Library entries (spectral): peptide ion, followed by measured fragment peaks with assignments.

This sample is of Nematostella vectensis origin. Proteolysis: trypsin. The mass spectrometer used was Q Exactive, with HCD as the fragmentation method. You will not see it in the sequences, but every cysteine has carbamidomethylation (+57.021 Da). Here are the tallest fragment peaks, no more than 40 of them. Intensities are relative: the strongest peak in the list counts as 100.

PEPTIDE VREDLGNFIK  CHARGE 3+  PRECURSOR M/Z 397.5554
84.081 / 21.3 imm(K-17)
86.097 / 100.0 imm(L/I)
87.056 / 6.7 imm(N)
104.107 / 3.7
110.072 / 11.6
120.081 / 29.5 b2-17^2
129.102 / 22.2 y1-18
130.086 / 15.1 y1-17
131.081 / 7.4
147.113 / 25.5 y1
155.082 / 3.8
169.097 / 3.7
172.072 / 9.5 internal-GN
184.073 / 3.5
201.123 / 4.6
233.165 / 5.3
234.125 / 3.9 internal-NF-28
239.150 / 8.9 b2-17
250.627 / 7.7 b4^2
256.176 / 5.3 b2
259.140 / 3.5
260.197 / 13.6 y2
262.119 / 3.7 internal-NF
268.165 / 3.6
274.118 / 5.3
284.164 / 5.3
293.171 / 18.0
319.140 / 15.6 internal-GNF
385.218 / 3.5 b3
387.203 / 6.3
401.178 / 8.1 internal-RED
407.265 / 7.1 y3
424.290 / 3.8
428.262 / 7.4
500.246 / 62.5 b4
504.281 / 3.8 y4-17
521.307 / 6.0 y4
578.330 / 20.9 y5
613.330 / 3.7 b5
670.352 / 4.5 b6
Estimated confidence: 99%

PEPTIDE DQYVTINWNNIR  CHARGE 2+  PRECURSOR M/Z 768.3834
110.072 / 2.9
120.081 / 7.4
129.066 / 3.4
129.102 / 6.7
133.061 / 25.7
136.076 / 20.0 imm(Y)
147.113 / 3.4
175.119 / 8.4 y1
184.072 / 2.7
199.071 / 3.6
201.123 / 3.4 internal-VT
216.098 / 6.4 a2
226.083 / 6.6 b2-18
227.066 / 13.7 b2-17
235.145 / 6.2 internal-YV-28
244.093 / 100.0 b2
263.139 / 3.5 internal-YV
288.202 / 3.4 y2
329.182 / 2.9 internal-TIN
346.175 / 2.7
357.175 / 3.6
407.156 / 29.7 b3
506.228 / 4.2 b4
516.288 / 5.2 y4
589.263 / 3.0 b5-18
702.367 / 11.5 y5
715.429 / 3.8
816.410 / 25.3 y6
850.395 / 2.8
909.430 / 3.4
929.492 / 15.0 y7
1013.514 / 2.9 y8-17
1019.490 / 2.8
1020.501 / 5.5
1030.541 / 51.8 y8
1092.529 / 2.7
1129.615 / 19.7 y9
1178.558 / 5.8
1291.672 / 1.9
1292.668 / 13.8 y10
Estimated confidence: 99%

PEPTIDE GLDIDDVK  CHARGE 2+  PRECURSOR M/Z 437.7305
70.066 / 14.7
72.081 / 12.6 imm(V)
73.728 / 1.7
84.045 / 2.2
84.081 / 6.8 imm(K-17)
86.097 / 47.2 imm(L/I)
88.040 / 1.7 imm(D)
102.055 / 3.1
104.053 / 1.3
120.081 / 4.6
129.102 / 10.9 y1-18
130.065 / 2.3
130.086 / 4.0 y1-17
132.081 / 1.4
136.076 / 3.8
143.118 / 100.0 a2
147.113 / 10.3 y1
159.092 / 5.0
170.060 / 1.6
171.113 / 20.6 b2
171.149 / 1.9
173.128 / 1.6
175.119 / 3.3
187.108 / 1.3
196.144 / 2.8
201.123 / 9.4 internal-LD-28
207.112 / 1.9
228.171 / 1.3 y2-18
229.118 / 8.4 internal-LD
246.181 / 16.4 y2
258.161 / 1.4
286.139 / 5.6 b3
344.145 / 3.9 internal-DID
361.208 / 3.0 y3
459.171 / 7.5 internal-DIDD
476.235 / 5.9 y4
530.247 / 1.3
589.319 / 5.1 y5
601.259 / 1.4
704.345 / 11.3 y6
Estimated confidence: 99%

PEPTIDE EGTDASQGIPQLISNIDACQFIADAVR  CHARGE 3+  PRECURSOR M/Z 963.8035
226.118 / 32.6 internal-PQ
242.150 / 68.7 internal-QL
313.187 / 74.2
339.203 / 35.4 internal-IPQ
345.224 / 29.1 y3
381.212 / 21.4
385.134 / 13.3 b4-18
452.288 / 21.7 internal-IPQL
456.174 / 11.5 b5-18
460.252 / 23.6 y4
531.288 / 45.6 y5
644.373 / 29.9 y6
728.283 / 20.4 b8-18
766.449 / 18.3
791.442 / 43.6 y7
823.351 / 12.1
841.365 / 41.2 b9-18
842.357 / 14.6 b9-17
859.377 / 52.1 b9
881.470 / 16.3
919.500 / 28.1 y8
972.464 / 23.9
1007.507 / 13.7 y18-17^2
1016.019 / 26.7 y18^2
1079.528 / 38.8 y9
1084.493 / 21.0 b11
1101.507 / 33.0
1150.566 / 39.9 y10
1197.570 / 17.9 b12
1214.594 / 42.8
1265.596 / 100.0 y11
1313.658 / 20.6
1378.685 / 17.5 y12
1443.721 / 11.4
1492.719 / 13.3 y13
1499.722 / 45.2
1579.749 / 35.3 y14
1613.794 / 13.9
1683.845 / 15.2
1684.856 / 23.5
Estimated confidence: 99%

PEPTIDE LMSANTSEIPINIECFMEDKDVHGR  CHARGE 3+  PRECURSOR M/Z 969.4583
204.134 / 8.4
215.139 / 9.1
217.137 / 20.8 a2
245.132 / 10.9 b2
251.102 / 18.4
279.097 / 11.7
305.182 / 11.5
369.199 / 9.2 y3
468.269 / 13.1 y4
691.281 / 8.9
697.851 / 23.8
706.352 / 10.2
711.391 / 9.2 y6
843.409 / 16.5
875.385 / 10.8 y14^2
956.495 / 12.9
957.484 / 8.8
963.460 / 26.1 p-18^3
980.454 / 100.0 y16^2
1036.997 / 19.9 y17^2
1084.436 / 10.1
1086.503 / 8.9 y9
1101.522 / 13.2 y18^2
1103.560 / 14.7
1108.045 / 8.8
1145.036 / 21.5 y19^2
1176.034 / 18.2
1176.554 / 18.0
1177.076 / 10.9
1192.592 / 19.1
1195.562 / 10.7 y20^2
1197.518 / 10.8
1240.615 / 9.3
1252.590 / 11.6 y21^2
1291.661 / 10.0
1310.601 / 8.5
1394.680 / 14.4
1511.709 / 13.0
1522.634 / 11.7 y12
1959.912 / 15.5 y16
Estimated confidence: 99%